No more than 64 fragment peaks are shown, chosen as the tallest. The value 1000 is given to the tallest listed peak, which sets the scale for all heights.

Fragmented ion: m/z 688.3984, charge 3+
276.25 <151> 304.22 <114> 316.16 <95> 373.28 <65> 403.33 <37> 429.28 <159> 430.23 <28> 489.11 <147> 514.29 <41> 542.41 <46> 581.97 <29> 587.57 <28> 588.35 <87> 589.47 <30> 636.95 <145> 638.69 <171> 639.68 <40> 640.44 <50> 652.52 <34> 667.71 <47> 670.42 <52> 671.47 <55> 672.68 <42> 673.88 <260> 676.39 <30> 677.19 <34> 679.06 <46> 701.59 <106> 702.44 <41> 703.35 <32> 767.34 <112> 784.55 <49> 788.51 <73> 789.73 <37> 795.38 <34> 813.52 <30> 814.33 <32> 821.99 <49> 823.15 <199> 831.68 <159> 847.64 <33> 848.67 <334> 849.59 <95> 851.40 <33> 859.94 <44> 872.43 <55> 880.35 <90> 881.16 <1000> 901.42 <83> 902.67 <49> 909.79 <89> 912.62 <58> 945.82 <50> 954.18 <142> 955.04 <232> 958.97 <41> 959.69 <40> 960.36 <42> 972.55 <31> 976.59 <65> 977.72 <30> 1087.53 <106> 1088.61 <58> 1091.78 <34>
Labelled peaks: 588.35 y5; 701.59 y6 +I; 848.67 y7 +F; 976.59 y8 +K; 489.11 y8++; 1091.78 y9 +D; 638.69 y11++ +IA; 767.34 y13++ +KE; 880.35 y15++ +VQ; 954.18 y16++ +F; 304.22 b2 +[Carbamidomethyl]-VF; 403.33 b3 +V; 788.51 b6 +QKE; 901.42 b7 +I; 972.55 b8 +A; 1087.53 b9 +D; 909.79 b15++; 514.29 b4-NH3; 276.25 a2; 589.47 y5 iso1; 702.44 y6 iso1; 849.59 y7 iso1; 977.72 y8 iso1; 1088.61 b9 iso1
Match: [Carbamidomethyl]-VFVQKEIADKFINEVVK (70%)
Neutral mass: 2062.173 Da

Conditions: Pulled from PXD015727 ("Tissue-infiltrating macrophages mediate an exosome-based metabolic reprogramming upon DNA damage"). The sample was prepared from Mus musculus. Sample conditions: run type: fraction series; material: bone marrow-derived macrophage conditioned medium; medium: serum-free medium; time: 24 hours culture; extract: SDS-PAGE gel slices, in-gel trypsin digest. Cleaved with trypsin. What were the spectra measured on? LTQ Orbitrap. Fragments were measured at unit resolution, so match them within 0.5 m/z.